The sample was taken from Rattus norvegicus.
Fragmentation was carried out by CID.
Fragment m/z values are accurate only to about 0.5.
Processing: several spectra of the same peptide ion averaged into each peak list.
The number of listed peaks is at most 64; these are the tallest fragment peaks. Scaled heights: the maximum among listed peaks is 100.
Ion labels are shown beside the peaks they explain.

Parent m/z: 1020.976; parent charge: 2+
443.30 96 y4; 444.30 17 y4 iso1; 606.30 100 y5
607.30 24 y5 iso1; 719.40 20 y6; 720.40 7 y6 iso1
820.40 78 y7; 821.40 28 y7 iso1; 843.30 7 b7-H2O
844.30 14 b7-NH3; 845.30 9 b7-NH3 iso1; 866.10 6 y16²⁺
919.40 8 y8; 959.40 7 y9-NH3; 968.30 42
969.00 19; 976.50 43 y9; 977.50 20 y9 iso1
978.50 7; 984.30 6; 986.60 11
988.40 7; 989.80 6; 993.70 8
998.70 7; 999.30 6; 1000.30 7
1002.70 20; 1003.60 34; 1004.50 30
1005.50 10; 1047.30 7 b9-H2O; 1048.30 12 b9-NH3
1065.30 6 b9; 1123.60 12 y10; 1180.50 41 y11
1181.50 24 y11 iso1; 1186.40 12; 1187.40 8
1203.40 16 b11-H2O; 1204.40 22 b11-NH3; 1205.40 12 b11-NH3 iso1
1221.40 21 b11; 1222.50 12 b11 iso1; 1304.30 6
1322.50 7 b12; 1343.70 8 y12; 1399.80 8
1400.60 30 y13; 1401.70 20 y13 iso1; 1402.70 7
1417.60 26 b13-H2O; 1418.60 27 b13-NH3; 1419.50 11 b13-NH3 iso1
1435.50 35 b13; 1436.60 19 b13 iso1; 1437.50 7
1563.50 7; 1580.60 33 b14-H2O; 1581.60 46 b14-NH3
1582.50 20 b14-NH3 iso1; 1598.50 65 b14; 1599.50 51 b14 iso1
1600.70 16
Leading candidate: FYNSEGYGFGVTLYPNGR
Probability correct: 0.99
Other candidates: none close
Modified residues: none; Molecular formula: C95H129N23O28; Calculated monoisotopic mass: 2039.9377 Da; Matched intensity: 79%; Cleavages seen: 11 of 17; From protein: Meprin A subunit alpha (Mep1a, Q64230); Residues: 460-477; Species: Rattus norvegicus; Residues whose order the peaks leave open: F1-Y2, N3-E5, P15-R18